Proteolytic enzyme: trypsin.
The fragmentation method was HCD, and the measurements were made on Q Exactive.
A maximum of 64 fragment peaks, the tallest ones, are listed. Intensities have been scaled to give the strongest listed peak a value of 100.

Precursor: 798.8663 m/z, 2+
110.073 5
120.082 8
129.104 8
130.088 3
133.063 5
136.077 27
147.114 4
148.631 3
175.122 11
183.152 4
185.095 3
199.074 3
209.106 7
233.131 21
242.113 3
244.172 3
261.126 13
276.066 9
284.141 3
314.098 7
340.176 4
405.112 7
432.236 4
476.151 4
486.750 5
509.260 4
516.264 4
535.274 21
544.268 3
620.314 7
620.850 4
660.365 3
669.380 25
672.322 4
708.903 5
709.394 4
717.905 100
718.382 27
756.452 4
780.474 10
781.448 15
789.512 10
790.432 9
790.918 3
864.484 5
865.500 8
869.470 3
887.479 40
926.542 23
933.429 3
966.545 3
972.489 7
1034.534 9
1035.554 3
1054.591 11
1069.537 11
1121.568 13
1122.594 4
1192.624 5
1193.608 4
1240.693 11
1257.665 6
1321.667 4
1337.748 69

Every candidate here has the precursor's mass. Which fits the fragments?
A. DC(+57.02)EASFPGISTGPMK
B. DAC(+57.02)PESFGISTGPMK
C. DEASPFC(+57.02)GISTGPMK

It's A: DC(+57.02)EASFPGISTGPMK. The counts of b and y ions that match are 10 for A, 2 for B and 2 for C.

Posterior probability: 99%
What each peak is: y_9 (887.479) | y_11 (1121.568) | y_2-NH3 (261.126) | b_2 (276.066) | y_8 (790.432) | y_10 (1034.534) | y_1-H2O (129.104) | imm F (120.082) | b_3 (405.112) | y_6 (620.314) | y_12 (1192.624) | y_1 (147.114) | y_4 (432.236) | y_13 (1321.667) | y_10-NH3^2 (509.260) | y_5-NH3 (516.264) | b_4 (476.151) | y_1-NH3 (130.088) | y_9-H2O (869.470)